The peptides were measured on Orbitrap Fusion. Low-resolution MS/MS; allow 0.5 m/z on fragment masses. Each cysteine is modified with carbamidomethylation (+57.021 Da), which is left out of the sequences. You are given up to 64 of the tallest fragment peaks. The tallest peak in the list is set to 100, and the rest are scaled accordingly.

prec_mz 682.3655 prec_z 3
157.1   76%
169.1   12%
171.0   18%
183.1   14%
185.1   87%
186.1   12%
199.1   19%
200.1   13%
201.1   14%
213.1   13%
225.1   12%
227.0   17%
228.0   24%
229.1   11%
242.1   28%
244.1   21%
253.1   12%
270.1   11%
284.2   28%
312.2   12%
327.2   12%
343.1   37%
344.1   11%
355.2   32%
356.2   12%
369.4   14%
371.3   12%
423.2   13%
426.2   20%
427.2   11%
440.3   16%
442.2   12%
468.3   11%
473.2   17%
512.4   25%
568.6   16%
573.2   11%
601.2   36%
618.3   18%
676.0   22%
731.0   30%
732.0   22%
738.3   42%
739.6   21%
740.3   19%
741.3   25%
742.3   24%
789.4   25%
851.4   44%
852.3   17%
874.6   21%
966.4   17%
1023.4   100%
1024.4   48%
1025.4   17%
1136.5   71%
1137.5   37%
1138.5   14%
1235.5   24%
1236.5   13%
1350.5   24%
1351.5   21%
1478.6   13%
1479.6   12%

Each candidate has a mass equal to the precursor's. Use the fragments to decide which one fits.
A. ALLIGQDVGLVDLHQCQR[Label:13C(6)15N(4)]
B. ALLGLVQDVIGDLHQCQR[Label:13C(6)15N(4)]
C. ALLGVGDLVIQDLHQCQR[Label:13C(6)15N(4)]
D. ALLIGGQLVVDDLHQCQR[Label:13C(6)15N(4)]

B, namely ALLGLVQDVIGDLHQCQR[Label:13C(6)15N(4)]. Matched fragment ions of the b and y series: 14 for A, 23 for B, 12 for C and 12 for D.

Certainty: 0.99
Peaks accounted for:
157.1: a2
185.1: y1 or b2
327.2: a4
355.2: b4
426.2: y6 2+
440.3: a5
468.3: b5
473.2: y3
568.6: y9 2+
601.2: y4
618.3: y10 2+
676.0: y11 2+
731.0: y12-H2O 2+
738.3: y5
740.3: y12 2+
789.4: y13 2+
851.4: y6
852.3: y6 13C
874.6: y15 2+
966.4: y7
1023.4: y8
1024.4: y8 13C
1136.5: y9
1137.5: y9 13C
1235.5: y10
1236.5: y10 13C
1350.5: y11
1351.5: y11 13C
1478.6: y12
1479.6: y12 13C